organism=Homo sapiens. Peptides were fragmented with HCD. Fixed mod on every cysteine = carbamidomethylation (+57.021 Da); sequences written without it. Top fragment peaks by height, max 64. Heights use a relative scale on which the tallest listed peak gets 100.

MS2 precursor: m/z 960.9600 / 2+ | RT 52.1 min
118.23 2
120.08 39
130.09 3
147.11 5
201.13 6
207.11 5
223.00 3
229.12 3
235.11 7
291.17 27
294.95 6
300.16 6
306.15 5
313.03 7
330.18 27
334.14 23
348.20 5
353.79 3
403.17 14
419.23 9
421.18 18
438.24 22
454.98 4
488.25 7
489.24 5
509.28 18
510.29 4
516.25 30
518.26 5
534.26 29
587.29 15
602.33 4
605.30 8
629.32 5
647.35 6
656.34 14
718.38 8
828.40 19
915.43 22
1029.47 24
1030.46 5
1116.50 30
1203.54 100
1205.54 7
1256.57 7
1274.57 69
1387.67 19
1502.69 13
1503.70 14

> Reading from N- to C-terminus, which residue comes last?
Lysine, K.

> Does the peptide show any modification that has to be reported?
No, nothing to report.

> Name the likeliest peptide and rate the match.
LSFADLASSNSGDFAFGSK
Assignment confidence: confident, 99%

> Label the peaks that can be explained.
120.08 [Imm-F] | 130.09 [y1-NH3+] | 147.11 [y1+] | 201.13 [b2+] | 207.11 [int. SF-CO] | 229.12 [int. DL] | 235.11 [int. SF] | 291.17 [y3+] | 300.16 [int. ADL] | 306.15 [int. SFA] | 330.18 [b3-H2O+] | 334.14 [int. FAD] | 348.20 [b3+] | 419.23 [b4+] | 421.18 [int. SFAD] | 438.24 [y4+] | 509.28 [y5+] | 516.25 [b5-H2O+] | 534.26 [b5+] | 647.35 [b6+] | 656.34 [y6+] | 718.38 [b7+] | 828.40 [y8+] | 915.43 [y9+] | 1029.47 [y10+] | 1116.50 [y11+] | 1203.54 [y12+] | 1256.57 [y13-H2O+] | 1274.57 [y13+] | 1387.67 [y14+] | 1502.69 [y15+] | 1503.70 [y15+ 13C]

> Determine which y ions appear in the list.
y1, y3, y4, y5, y6, y8, y9, y10, y11, y12, y13, y14 and y15.

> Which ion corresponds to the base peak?
The peak at m/z 1203.54 is assigned to y12+, which represents the last 12 residues (SSNSGDFAFGSK), charge 1+.